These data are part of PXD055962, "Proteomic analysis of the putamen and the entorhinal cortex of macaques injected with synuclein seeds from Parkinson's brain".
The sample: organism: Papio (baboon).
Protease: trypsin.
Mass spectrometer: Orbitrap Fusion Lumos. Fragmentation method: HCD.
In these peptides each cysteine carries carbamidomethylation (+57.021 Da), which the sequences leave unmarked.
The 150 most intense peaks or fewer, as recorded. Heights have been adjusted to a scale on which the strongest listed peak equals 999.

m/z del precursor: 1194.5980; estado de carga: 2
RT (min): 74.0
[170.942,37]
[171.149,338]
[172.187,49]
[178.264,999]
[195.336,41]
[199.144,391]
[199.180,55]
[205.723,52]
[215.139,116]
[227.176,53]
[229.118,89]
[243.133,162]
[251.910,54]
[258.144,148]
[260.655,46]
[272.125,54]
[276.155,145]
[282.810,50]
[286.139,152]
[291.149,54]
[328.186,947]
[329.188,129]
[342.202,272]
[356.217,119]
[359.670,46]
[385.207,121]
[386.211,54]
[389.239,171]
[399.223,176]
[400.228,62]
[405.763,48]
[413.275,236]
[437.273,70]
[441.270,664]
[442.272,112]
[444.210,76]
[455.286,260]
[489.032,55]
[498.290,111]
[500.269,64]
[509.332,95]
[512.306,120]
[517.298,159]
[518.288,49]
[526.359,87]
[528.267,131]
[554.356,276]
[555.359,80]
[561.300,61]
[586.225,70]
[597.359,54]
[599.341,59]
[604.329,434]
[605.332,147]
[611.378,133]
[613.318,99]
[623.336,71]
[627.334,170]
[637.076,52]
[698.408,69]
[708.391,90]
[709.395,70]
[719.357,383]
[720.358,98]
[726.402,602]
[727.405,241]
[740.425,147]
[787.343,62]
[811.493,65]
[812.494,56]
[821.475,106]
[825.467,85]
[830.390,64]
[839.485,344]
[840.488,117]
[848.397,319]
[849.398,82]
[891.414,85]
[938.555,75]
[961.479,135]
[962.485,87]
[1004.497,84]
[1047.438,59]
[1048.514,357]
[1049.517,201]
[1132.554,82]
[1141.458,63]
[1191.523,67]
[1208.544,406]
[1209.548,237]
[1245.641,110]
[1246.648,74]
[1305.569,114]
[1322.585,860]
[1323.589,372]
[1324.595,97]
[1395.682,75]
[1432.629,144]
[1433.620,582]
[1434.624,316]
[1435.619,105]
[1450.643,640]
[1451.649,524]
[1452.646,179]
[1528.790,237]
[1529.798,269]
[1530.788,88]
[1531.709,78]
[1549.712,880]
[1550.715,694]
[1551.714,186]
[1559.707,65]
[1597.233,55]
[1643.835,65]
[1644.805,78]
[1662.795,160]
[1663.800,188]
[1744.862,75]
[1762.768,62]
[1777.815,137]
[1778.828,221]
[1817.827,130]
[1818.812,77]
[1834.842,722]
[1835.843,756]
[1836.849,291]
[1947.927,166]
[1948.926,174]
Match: VVELLGDIVQNCSLEDSQIEK, 99%
Modified residues: only the fixed ones
Chemical formula: C101H170N26O38S
Calculated mass: 2387.1890 Da
Error: -3.2 ppm
Order taken from the database: E20-K21
Fragment ions: a2 = 171.149 | b2 = 199.144 | internal LL-CO = 199.180 | internal EL-CO = 215.139 | internal LL = 227.176 | internal VE = 229.118 | internal EL = 243.133 | y2-H2O = 258.144 | y2 = 276.155 | internal LGD = 286.139 | b3 = 328.186 | b3 isotope = 329.188 | internal VEL = 342.202 | internal ELL = 356.217 | internal GDIV = 385.207 | internal GDIV isotope = 386.211 | y3 = 389.239 | internal LLGD = 399.223 | internal LLGD isotope = 400.228 | a4 = 413.275 | b4 = 441.270 | b4 isotope = 442.272 | internal DSQI = 444.210 | internal VELL = 455.286 | y4-NH3 = 500.269 | y4 = 517.298 | a5 = 526.359 | b5 = 554.356 | b5 isotope = 555.359 | y5 = 604.329 | y5 isotope = 605.332 | b6 = 611.378 | a7 = 698.408 | b7-H2O = 708.391 | b7-H2O isotope = 709.395 | y6 = 719.357 | y6 isotope = 720.358 | b7 = 726.402 | b7 isotope = 727.405 | a8 = 811.493 | a8 isotope = 812.494 | b8-H2O = 821.475 | y7-H2O = 830.390 | b8 = 839.485 | b8 isotope = 840.488 | y7 = 848.397 | y7 isotope = 849.398 | b9 = 938.555 | y8 = 961.479 | y8 isotope = 962.485 | y9 = 1048.514 | y9 isotope = 1049.517 | y10-NH3 = 1191.523 | y10 = 1208.544 | y10 isotope = 1209.548 | y11-NH3 = 1305.569 | y11 = 1322.585 | y11 isotope = 1323.589 | y11 2nd isotope = 1324.595 | y12-H2O = 1432.629 | y12-NH3 = 1433.620 | y12-NH3 isotope = 1434.624 | y12-NH3 2nd isotope = 1435.619 | y12 = 1450.643 | y12 isotope = 1451.649 | y12 2nd isotope = 1452.646 | y13-H2O = 1531.709 | y13 = 1549.712 | y13 isotope = 1550.715 | y13 2nd isotope = 1551.714 | y14 = 1662.795 | y14 isotope = 1663.800 | y15 = 1777.815 | y15 isotope = 1778.828 | y16-NH3 = 1817.827 | y16 = 1834.842 | y16 isotope = 1835.843 | y16 2nd isotope = 1836.849 | y17 = 1947.927 | y17 isotope = 1948.926